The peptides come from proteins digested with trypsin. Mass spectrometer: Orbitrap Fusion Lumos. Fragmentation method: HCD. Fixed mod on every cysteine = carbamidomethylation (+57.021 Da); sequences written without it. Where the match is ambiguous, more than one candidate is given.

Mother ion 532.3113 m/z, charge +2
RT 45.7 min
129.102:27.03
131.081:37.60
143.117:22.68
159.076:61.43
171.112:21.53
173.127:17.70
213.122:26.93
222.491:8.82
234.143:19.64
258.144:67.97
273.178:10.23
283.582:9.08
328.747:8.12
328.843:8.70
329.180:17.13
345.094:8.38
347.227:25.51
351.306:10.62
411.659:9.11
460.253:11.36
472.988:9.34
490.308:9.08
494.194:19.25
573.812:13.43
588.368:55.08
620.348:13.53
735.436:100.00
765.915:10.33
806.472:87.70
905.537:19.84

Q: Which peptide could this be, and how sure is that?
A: SAVAFGALLSK [99%]

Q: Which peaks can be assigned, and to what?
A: 735.436 (y7+), 806.472 (y8+), 258.144 (b3+), 159.076 (b2+), 588.368 (y6+), 131.081 (a2+), 129.102 (y1-H2O+), 347.227 (y3+), 143.117 (int(AV-CO)), 171.112 (int(AV)), 905.537 (y9+), 234.143 (y2+), 329.180 (b4+)

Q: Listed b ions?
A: b2, b3 and b4.

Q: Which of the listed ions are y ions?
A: y2, y3, y6, y7, y8 and y9.

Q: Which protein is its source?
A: 4-hydroxy-3-methylbut-2-en-1-yl diphosphate synthase (flavodoxin) (ispG, I7G6W8), residues 231 to 241.